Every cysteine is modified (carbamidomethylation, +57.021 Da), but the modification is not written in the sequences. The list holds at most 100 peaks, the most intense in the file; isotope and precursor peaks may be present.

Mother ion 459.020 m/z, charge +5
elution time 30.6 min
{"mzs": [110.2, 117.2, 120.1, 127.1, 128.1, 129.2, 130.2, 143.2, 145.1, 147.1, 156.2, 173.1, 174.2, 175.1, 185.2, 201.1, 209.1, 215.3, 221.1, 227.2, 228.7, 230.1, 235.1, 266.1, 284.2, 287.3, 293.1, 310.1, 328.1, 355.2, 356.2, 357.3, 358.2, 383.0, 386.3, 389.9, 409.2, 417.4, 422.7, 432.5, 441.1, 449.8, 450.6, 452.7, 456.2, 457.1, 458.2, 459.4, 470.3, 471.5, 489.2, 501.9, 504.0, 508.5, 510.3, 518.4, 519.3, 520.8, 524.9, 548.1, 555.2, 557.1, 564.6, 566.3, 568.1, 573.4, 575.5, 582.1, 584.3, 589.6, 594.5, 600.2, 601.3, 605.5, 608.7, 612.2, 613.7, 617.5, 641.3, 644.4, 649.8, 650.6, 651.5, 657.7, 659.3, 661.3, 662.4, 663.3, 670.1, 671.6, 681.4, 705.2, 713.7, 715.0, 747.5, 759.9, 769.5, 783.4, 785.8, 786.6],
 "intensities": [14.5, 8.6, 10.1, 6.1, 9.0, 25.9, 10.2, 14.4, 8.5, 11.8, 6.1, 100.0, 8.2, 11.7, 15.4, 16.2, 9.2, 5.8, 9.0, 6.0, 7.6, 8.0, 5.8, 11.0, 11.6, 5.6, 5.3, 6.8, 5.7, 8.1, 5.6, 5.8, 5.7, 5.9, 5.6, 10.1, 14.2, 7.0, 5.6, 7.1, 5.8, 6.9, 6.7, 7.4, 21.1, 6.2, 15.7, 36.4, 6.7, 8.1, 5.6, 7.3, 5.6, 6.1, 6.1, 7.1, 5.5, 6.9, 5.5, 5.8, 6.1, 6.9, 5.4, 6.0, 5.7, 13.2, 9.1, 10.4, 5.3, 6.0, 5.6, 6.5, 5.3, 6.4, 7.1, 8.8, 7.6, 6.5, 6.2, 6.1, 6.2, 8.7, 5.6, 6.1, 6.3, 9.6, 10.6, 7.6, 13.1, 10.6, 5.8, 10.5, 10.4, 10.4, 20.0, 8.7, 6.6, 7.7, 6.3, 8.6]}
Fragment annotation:
173.1 → a2
456.2 → y4
747.5 → b13²⁺
201.1 → b2
147.1 → y1
284.2 → y2
266.1 → y2-H2O
671.6 → y11²⁺
120.1 → F immonium
355.2 → y3
457.1 → y4+i
Match: SLSGNDFTKQYHDDQVTAHK (confidence 0.99)
Molecular formula: C98H147N29O35
Backbone bonds with an ion: 7 of 19
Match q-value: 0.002
From protein: DUF305 domain-containing protein (BK022_13360, A0A1S1P4R1)
Taxon: Methylorubrum extorquens
Observed mass: 2290.064 Da

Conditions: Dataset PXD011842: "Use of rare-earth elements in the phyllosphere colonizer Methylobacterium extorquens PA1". Derived from Methylorubrum extorquens PA1. Recorded for this sample: strain: PA1; material: bacterial cells; setting: in planta (Arabidopsis thaliana phyllosphere). Proteins were cut into peptides with trypsin. For these measurements the instrument was Orbitrap Fusion and fragmentation was done by HCD. Low-resolution MS/MS; allow 0.5 m/z on fragment masses.